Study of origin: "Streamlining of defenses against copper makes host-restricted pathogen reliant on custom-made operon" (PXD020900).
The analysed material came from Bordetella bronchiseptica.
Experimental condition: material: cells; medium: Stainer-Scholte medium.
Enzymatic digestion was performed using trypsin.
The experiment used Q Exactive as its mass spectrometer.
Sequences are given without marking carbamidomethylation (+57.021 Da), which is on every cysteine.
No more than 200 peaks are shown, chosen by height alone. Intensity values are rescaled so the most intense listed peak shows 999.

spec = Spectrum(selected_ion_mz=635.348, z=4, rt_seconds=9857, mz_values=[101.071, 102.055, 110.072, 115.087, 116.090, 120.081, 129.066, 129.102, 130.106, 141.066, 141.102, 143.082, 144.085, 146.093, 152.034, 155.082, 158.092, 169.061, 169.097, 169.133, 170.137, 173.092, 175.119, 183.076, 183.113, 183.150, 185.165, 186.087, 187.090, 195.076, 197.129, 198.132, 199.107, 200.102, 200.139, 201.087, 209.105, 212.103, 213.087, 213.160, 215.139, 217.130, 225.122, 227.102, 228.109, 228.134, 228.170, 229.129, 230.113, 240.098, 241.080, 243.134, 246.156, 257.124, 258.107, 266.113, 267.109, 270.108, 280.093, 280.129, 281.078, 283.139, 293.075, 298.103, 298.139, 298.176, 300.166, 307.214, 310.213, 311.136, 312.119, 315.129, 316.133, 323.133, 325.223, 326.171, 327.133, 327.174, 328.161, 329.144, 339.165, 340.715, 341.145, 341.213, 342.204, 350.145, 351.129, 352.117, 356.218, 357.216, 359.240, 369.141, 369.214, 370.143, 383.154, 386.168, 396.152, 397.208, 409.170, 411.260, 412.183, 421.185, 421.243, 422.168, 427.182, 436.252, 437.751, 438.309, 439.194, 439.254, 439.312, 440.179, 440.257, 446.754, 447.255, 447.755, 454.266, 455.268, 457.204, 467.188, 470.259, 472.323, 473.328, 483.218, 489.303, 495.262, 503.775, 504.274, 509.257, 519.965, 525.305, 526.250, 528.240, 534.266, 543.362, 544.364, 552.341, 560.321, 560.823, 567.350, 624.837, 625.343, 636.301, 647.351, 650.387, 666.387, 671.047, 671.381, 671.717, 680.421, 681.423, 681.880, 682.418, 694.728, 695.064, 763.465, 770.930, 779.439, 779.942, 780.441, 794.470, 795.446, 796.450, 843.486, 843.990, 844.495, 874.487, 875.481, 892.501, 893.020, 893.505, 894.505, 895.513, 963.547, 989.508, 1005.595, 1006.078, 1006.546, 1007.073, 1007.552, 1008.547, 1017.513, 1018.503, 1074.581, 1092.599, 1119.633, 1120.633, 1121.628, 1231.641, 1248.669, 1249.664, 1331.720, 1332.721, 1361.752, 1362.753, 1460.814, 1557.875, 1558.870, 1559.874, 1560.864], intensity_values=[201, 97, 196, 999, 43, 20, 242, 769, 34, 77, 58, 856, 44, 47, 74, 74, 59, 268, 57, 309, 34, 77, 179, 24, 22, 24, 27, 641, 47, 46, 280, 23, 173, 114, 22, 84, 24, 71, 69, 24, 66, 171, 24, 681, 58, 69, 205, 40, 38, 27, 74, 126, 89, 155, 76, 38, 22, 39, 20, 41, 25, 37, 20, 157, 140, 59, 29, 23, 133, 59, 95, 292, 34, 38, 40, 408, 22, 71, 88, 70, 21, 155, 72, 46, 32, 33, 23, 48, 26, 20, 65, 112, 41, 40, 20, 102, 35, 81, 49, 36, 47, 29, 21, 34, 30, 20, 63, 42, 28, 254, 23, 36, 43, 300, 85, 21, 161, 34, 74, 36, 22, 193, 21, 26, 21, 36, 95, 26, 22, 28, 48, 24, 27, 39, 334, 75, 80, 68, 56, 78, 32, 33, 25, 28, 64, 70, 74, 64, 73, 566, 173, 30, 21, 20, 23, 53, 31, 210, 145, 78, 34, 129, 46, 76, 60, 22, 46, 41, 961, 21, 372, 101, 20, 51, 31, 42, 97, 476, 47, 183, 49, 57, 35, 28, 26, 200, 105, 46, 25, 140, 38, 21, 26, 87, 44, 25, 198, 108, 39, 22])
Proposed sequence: AAGQEAPEVKPVLEINPDHALIAR
Conf.: 0.99
Monoisotopic mass: 2537.3602 Da | Backbone bonds with an ion: 21 of 23 | Precursor neutral mass: 2537.363 Da | Order taken from the database: P7-E8
Assigned peaks:
* 175.119 = y1
* 246.156 = y2
* 359.240 = y3
* 472.323 = y4
* 543.362 = y5
* 680.421 = y6
* 340.715 = y6++
* 795.446 = y7
* 892.501 = y8
* 446.754 = y8++
* 298.176 = y8+++
* 1006.546 = y9
* 503.775 = y9++
* 1119.633 = y10
* 560.321 = y10++
* 1248.669 = y11
* 624.837 = y11++
* 1361.752 = y12
* 1460.814 = y13
* 1557.875 = y14
* 779.439 = y14++
* 519.965 = y14+++
* 843.486 = y15++
* 893.020 = y16++
* 1006.078 = y18++
* 671.047 = y18+++
* 694.728 = y19+++
* 143.082 = b2
* 200.102 = b3
* 328.161 = b4
* 457.204 = b5
* 528.240 = b6
* 158.092 = y1-NH3
* 229.129 = y2-NH3
* 874.487 = y8-H2O
* 437.751 = y8-H2O++
* 989.508 = y9-NH3
* 495.262 = y9-NH3++
* 1231.641 = y11-NH3
* 770.930 = y14-NH3++
* 311.136 = b4-NH3
* 439.194 = b5-H2O
* 440.179 = b5-NH3
* 115.087 = a2
* 300.166 = a4
* 129.066 = internal AG
* 141.102 = internal AP-CO
* 169.097 = internal AP
* 169.133 = internal PV-CO
* 173.092 = internal EA-CO
* 183.076 = internal EA-H2O
* 185.165 = internal VL-CO
* 186.087 = internal GQ
* 197.129 = internal PV
* 199.107 = internal PE-CO
* 200.139 = internal IN-CO
* 201.087 = internal EA
* 209.105 = internal HA
* 212.103 = internal NP
* 213.087 = internal PD
* 213.160 = internal VL
* 215.139 = internal LE-CO
* 225.122 = internal LE-H2O
* 227.102 = internal PE
* 228.134 = internal IN
* 228.170 = internal VK
* 230.113 = internal QE-CO
* 240.098 = internal QE-H2O
* 243.134 = internal LE
* 257.124 = internal AGQ
* 258.107 = internal QE
* 280.129 = internal EAP-H2O
* 298.139 = internal EAP
* 310.213 = internal PVL
* 315.129 = internal GQE
* 325.223 = internal VKP
* 326.171 = internal PEV
* 329.144 = internal QEA
* 342.204 = internal VLE
* 350.145 = internal PDH
* 356.218 = internal LEI
* 357.216 = internal EVK
* 386.168 = internal AGQE
* 397.208 = internal APEV
* 421.185 = internal PDHA
* 427.182 = internal EAPE
* 438.309 = internal KPVL
* 439.254 = internal PVLE
* 454.266 = internal PEVK
* 470.259 = internal LEIN
* 534.266 = internal PDHAL
* 552.341 = internal PVLEI
* 647.351 = internal PDHALI
* 650.387 = internal PEVKPV
* 101.071 = imm. Q
* 102.055 = imm. E
* 110.072 = imm. H
* 116.090 = a2 iso1
* 144.085 = b2 iso1
* 170.137 = internal PV-CO iso1
* 187.090 = internal GQ iso1
* 198.132 = internal PV iso1
* 316.133 = internal GQE iso1
* 327.174 = internal PEV iso1
* 341.213 = y6++ iso1
* 439.312 = internal KPVL iso1
* 440.257 = internal PVLE iso1
* 447.255 = y8++ iso1
* 447.755 = y8++ iso2
* 455.268 = internal PEVK iso1
* 473.328 = y4 iso1
* 504.274 = y9++ iso1
* 544.364 = y5 iso1
* 560.823 = y10++ iso1
* 625.343 = y11++ iso1
* 671.381 = y18+++ iso1
* 671.717 = y18+++ iso2
* 681.423 = y6 iso1
* 695.064 = y19+++ iso1
* 779.942 = y14++ iso1
* 780.441 = y14++ iso2
* 796.450 = y7 iso1
* 843.990 = y15++ iso1
* 844.495 = y15++ iso2
* 893.505 = y8 iso1
* 894.505 = y8 iso2
* 895.513 = y8 iso3
* 1007.552 = y9 iso1
* 1008.547 = y9 iso2
* 1120.633 = y10 iso1
* 1121.628 = y10 iso2
* 1249.664 = y11 iso1
* 1362.753 = y12 iso1
* 1558.870 = y14 iso1
* 1559.874 = y14 iso2
* 1560.864 = y14 iso3